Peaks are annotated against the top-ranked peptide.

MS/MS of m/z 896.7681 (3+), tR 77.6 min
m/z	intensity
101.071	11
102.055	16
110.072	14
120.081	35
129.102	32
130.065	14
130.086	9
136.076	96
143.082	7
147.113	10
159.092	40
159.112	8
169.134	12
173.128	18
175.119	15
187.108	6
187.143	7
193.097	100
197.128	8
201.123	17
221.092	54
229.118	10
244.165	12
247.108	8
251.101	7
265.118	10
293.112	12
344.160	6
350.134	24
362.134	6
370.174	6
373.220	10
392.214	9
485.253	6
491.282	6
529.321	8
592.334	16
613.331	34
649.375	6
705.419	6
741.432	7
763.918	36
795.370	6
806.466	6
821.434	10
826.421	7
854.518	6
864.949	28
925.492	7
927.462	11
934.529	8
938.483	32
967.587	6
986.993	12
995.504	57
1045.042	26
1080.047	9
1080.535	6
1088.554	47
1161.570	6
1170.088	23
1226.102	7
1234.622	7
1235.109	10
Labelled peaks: {"175.119": "y1 +R", "373.220": "y3 +PT", "529.321": "y4 +R", "763.918": "y13^2", "821.434": "y14^2 +D", "864.949": "y15^2 +S", "938.483": "y16^2 +F", "995.504": "y17^2 +N", "1045.042": "y18^2 +V", "1088.554": "y19^2 +S", "1170.088": "y20^2 +Y", "221.092": "b2 +GY", "350.134": "b3 +E", "826.421": "y7-17", "925.492": "y8-17", "986.993": "y17-17^2", "1080.047": "y19-17^2", "1161.570": "y20-17^2", "1226.102": "y21-17^2", "193.097": "a2", "159.112": "SV-28 internal", "187.108": "SV internal", "251.101": "YS internal", "265.118": "YE-28 internal", "293.112": "YE internal", "101.071": "Imm-Q", "102.055": "Imm-E", "120.081": "Imm-F", "136.076": "Imm-Y"}
Likeliest peptide: GYEYSVNFSDTEQLLVNAERPTR
Conf.: secure
PTMs: none
Precursor error: -0.1 ppm
Protein: GM15464p (CG30122-RB, C7LAA5)
Precursor neutral mass: 2687.282 Da

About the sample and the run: This sample is of Drosophila melanogaster origin. Protease used: trypsin. Acquired on Q Exactive with HCD.